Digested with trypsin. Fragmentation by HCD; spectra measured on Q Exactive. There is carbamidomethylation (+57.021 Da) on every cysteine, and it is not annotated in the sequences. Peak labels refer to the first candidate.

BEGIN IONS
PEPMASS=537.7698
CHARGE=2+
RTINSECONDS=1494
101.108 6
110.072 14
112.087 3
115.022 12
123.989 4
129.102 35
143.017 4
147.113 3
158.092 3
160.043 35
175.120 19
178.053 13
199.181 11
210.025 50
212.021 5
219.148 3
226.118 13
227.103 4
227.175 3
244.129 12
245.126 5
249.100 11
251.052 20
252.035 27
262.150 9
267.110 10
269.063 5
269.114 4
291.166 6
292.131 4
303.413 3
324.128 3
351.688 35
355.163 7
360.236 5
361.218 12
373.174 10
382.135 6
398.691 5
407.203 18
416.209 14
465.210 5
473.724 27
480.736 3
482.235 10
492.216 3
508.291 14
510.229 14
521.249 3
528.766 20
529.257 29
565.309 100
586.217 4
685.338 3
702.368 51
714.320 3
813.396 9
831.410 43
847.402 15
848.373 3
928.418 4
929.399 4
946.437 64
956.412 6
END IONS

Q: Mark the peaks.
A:
101.108: a1+
110.072: immonium H
112.087: immonium R-NH3
158.092: y1-NH3+
175.120: y1+
226.118: b2-H2O+
227.103: b2-NH3+
244.129: b2+
245.126: y2-NH3+
249.100: internal EH-H2O
262.150: y2+
267.110: internal EH
324.128: internal EHG
351.688: y6++
355.163: b3-H2O+
361.218: y3+
373.174: b3+
382.135: internal DEH
398.691: b7-NH3++
407.203: b7++
416.209: y7++
465.210: y8-NH3++
473.724: y8++
482.235: a4+
492.216: b4-H2O+
508.291: y4+
510.229: b4+
528.766: precursor-H2O++
529.257: precursor-NH3++
565.309: y5+
685.338: y6-NH3+
702.368: y6+
714.320: b6+
813.396: b7+
831.410: y7+
928.418: y8-H2O+
929.399: y8-NH3+
946.437: y8+

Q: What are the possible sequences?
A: {"KDEHGFVSR": 0.99}

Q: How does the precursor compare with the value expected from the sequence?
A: A theoretical m/z of 537.7700 puts the error at -0.3 ppm.

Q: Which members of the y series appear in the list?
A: y1, y2, y3, y4, y5, y6, y7 and y8.